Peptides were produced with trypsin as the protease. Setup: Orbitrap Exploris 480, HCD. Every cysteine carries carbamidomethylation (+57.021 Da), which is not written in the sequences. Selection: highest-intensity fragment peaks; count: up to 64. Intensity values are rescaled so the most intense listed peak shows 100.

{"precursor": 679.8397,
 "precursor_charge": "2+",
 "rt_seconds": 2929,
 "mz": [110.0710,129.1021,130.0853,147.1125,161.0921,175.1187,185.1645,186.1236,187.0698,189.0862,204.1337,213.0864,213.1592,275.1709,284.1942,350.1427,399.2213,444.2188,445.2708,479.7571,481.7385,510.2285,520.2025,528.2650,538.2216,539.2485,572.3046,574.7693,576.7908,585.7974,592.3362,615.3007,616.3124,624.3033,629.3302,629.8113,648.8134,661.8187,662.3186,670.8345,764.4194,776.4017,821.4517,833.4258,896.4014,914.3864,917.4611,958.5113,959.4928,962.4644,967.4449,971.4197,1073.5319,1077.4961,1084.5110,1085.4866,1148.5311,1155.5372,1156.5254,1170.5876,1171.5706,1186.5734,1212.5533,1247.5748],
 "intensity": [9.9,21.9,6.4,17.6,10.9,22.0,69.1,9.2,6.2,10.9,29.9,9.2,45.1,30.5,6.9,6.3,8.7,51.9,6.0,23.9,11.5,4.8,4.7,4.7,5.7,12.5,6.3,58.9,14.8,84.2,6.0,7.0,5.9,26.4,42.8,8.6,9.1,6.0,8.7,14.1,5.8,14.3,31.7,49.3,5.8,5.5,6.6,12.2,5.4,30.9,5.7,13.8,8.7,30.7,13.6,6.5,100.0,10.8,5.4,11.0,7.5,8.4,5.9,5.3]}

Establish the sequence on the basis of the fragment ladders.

The precursor at m/z 679.8397, charge 2+, has a neutral mass of 1357.665 Da.

y series read C-terminus first; origin at water plus a proton (19.018):
y1 147.1125: +128.0947 = K
y2 204.1337: +57.0212 = G
y3 275.1709: +71.0372 = A
y5 445.2708: +170.0999 = a gap (could be A + V, or G + L/I, in either order)
y6 592.3362: +147.0654 = F
y8 764.4194: +172.0832 = a gap (could be A + T, in either order)
y9 821.4517: +57.0323 = G
y10 958.5113: +137.0596 = H
y11 1073.5319: +115.0206 = D
y12 1170.5876: +97.0557 = P
From the last y ion up to MH+: 188.08 = a gap (could be S + T, in either order)

b ladder, read from the N-terminal end, beginning with a proton (1.007):
b2 189.0862: +188.0789 = a gap (could be G + M, or S + T, in either order)
b? 538.2216: +349.1354 = a gap (could be W + Y, in either order)
b? 914.3864: +376.1648 = residues left unassigned
b? 971.4197: +57.0333 = G
b? 1084.5110: +113.0913 = L/I
b? 1155.5372: +71.0262 = A
b? 1212.5533: +57.0161 = G
Last b -> MH+ - H2O (whole peptide): 128.11 = K

Together the steps give [188.0789 Da]PDHG[172.0832 Da]FGLAGK, with each open stretch written as its mass. Any L could be I.

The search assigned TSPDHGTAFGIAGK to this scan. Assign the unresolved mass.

188.0789: TS, 188.080 by calculation
172.0832: TA, 172.085 by calculation
Peptide mass: 1357.663 Da (calculated).

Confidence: high, 99%
Peaks accounted for: 110.0710 is immonium H; 129.1021 is y1-H2O; 130.0853 is y1-NH3; 147.1125 is y1; 161.0921 is a2; 186.1236 is y2-H2O; 189.0862 is b2; 204.1337 is y2; 275.1709 is y3; 350.1427 is int. PDH; 445.2708 is y5; 479.7571 is y10^2+; 510.2285 is a5; 528.2650 is y11-H2O^2+; 538.2216 is b5; 576.7908 is y12-H2O^2+; 585.7974 is y12^2+; 592.3362 is y6; 670.8345 is prec-H2O^2+; 764.4194 is y8; 821.4517 is y9; 914.3864 is b9; 958.5113 is y10; 971.4197 is b10; 1073.5319 is y11; 1084.5110 is b11; 1155.5372 is b12; 1170.5876 is y12; 1212.5533 is b13